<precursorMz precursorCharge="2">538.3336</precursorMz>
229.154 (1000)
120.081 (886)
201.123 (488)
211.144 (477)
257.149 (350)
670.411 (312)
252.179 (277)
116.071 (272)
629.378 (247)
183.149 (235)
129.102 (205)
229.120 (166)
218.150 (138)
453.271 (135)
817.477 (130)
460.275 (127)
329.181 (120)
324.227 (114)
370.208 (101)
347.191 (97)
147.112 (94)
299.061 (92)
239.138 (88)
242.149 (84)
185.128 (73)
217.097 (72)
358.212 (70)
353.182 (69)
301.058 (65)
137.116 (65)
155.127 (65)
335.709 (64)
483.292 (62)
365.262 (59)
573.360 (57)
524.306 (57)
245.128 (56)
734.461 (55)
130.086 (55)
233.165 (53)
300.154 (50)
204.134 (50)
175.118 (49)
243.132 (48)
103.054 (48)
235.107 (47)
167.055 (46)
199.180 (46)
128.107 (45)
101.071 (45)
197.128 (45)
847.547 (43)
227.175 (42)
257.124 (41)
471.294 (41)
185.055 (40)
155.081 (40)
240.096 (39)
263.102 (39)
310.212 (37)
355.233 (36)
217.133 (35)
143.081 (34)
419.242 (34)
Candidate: DLLQQLLPK[Label:13C(6)15N(2)] [60%]; another sequence or form [40%]
Labelled peaks:
201.123: a2
252.179: y2
229.120: b2
137.116: y1-H2O
155.127: y1
365.262: y3
734.461: y6
101.071: Q immonium
847.547: y7

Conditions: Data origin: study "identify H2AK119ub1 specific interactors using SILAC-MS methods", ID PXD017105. The analysed material came from Homo sapiens. Sample conditions: strain: HEK293T; material: nuclear extract pull-down; extract: mononucleosome pull-down, in-gel digest; bait: H2AK119ub1 mononucleosome and unmodified H2A mononucleosome mixed. Peptides were generated by digestion with trypsin. Peptides were fragmented with HCD and the spectra were recorded on Q Exactive.